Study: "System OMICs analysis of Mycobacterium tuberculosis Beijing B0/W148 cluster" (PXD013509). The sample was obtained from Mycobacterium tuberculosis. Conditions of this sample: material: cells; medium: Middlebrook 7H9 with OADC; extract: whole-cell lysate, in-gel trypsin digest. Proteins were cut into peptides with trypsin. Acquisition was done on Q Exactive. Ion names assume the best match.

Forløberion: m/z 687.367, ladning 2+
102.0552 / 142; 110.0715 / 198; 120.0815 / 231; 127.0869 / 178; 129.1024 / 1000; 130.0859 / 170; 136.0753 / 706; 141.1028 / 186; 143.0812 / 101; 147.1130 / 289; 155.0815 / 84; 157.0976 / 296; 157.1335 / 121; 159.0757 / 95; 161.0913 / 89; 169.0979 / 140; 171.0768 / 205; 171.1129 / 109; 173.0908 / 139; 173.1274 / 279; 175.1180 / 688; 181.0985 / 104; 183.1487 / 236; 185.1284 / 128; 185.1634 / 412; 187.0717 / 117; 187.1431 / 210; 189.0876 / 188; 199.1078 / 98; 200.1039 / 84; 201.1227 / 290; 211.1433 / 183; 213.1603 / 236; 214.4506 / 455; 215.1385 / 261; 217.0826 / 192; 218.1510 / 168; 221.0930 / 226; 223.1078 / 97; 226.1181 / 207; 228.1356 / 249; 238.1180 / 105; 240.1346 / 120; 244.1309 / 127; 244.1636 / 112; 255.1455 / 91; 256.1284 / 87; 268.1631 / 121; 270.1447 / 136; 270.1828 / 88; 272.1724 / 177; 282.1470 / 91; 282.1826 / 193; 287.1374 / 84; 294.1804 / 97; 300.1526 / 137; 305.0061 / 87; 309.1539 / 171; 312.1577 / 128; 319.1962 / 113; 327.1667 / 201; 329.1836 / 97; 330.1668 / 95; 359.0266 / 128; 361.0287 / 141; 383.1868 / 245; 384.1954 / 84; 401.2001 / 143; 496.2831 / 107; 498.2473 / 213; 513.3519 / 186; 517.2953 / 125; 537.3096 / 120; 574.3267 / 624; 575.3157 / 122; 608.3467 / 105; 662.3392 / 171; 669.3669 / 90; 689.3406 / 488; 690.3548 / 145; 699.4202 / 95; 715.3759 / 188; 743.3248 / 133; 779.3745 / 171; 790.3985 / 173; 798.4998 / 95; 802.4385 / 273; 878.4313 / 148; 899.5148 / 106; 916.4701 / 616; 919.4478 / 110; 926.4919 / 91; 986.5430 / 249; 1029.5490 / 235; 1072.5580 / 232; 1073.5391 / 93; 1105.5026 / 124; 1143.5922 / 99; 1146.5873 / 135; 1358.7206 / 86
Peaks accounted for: 129.10: a2; 130.09: y1-NH3; 147.11: y1; 157.10: b2; 201.12: y2-NH3; 218.15: y2; 226.12: b3-H2O; 238.12: int GPT-H2O; 244.13: b3; 256.13: int GPT; 319.20: y3; 327.17: b4-H2O; 329.18: int TLN; 517.30: y5; 574.33: y6; 689.34: y7; 802.44: y8; 916.47: y9; 1029.55: y10
Putative peptide: GVSTLNLDGPTTAK [99%]
Mods: none
Molecular formula: C58H100N16O22
Calculated mass: 1372.7198 Da
Backbone bonds with an ion: 11 of 13
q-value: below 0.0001
Measured neutral mass: 1372.719 Da